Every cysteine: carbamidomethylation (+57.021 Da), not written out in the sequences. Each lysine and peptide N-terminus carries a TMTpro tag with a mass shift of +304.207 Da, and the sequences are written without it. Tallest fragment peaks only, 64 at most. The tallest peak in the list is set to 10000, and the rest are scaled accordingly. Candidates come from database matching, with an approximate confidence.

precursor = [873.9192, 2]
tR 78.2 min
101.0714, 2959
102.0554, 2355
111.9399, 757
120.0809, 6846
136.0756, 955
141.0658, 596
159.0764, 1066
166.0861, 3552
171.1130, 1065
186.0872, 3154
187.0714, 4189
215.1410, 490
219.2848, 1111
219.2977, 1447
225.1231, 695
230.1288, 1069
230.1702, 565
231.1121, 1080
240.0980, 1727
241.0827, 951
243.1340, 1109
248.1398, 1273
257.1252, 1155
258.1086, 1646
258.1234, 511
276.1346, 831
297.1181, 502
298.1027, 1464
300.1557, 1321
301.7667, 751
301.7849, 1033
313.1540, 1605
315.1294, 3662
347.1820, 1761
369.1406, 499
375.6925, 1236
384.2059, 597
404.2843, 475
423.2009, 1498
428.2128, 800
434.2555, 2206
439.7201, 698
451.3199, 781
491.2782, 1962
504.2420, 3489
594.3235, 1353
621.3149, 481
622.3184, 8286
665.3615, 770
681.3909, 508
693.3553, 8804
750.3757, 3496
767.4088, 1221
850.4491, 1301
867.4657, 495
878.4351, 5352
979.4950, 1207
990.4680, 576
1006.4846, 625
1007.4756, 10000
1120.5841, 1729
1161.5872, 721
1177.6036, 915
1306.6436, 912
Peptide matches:
* EGMAGQELGEQFF | firm, 99%
Molecular formula: C71[13C]7H116N16[15N]2O25S
Calculated mass: 1745.8255 Da
Precursor error: -1.0 ppm
Share of listed intensity explained: 73%
Backbone bonds with an ion: 9 of 12
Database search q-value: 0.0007
Residues the ladder does not order: L8-Q11
Peak identities:
101.0714, 2959 = Q immonium
102.0554, 2355 = E immonium
111.9399, 757 = ?
120.0809, 6846 = F immonium
136.0756, 955 = ?
141.0658, 596 = ?
159.0764, 1066 = internal GE-CO
166.0861, 3552 = y1
171.1130, 1065 = internal LG
186.0872, 3154 = internal GQ
187.0714, 4189 = internal GE
215.1410, 490 = internal EL-CO
219.2848, 1111 = ?
219.2977, 1447 = ?
225.1231, 695 = internal EL-H2O
230.1288, 1069 = ?
230.1702, 565 = ?
231.1121, 1080 = ?
240.0980, 1727 = internal QE-H2O
241.0827, 951 = ?
243.1340, 1109 = internal EL
248.1398, 1273 = internal QF-CO
257.1252, 1155 = internal AGQ
258.1086, 1646 = internal QE
258.1234, 511 = ?
276.1346, 831 = internal QF
297.1181, 502 = internal GQE-H2O
298.1027, 1464 = ?
300.1557, 1321 = internal ELG
301.7667, 751 = ?
301.7849, 1033 = ?
313.1540, 1605 = y2
315.1294, 3662 = internal GQE
347.1820, 1761 = ?
369.1406, 499 = ?
375.6925, 1236 = ?
384.2059, 597 = ?
404.2843, 475 = ?
423.2009, 1498 = y3-H2O
428.2128, 800 = internal GQEL
434.2555, 2206 = b1
439.7201, 698 = ?
451.3199, 781 = ?
491.2782, 1962 = b2
504.2420, 3489 = ?
594.3235, 1353 = a3
621.3149, 481 = ?
622.3184, 8286 = b3
665.3615, 770 = a4
681.3909, 508 = ?
693.3553, 8804 = b4
750.3757, 3496 = b5
767.4088, 1221 = ?
850.4491, 1301 = ?
867.4657, 495 = ?
878.4351, 5352 = b6
979.4950, 1207 = ?
990.4680, 576 = ?
1006.4846, 625 = ?
1007.4756, 10000 = b7
1120.5841, 1729 = ?
1161.5872, 721 = ?
1177.6036, 915 = ?
1306.6436, 912 = ?

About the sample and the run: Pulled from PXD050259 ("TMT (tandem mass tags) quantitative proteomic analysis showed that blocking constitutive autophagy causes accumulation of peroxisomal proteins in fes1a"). The biological source of the sample is Arabidopsis thaliana. Sample details: material: seedlings; medium: MS solid medium. Digestion was done with trypsin. Acquisition details: instrument Q Exactive HF, fragmentation HCD.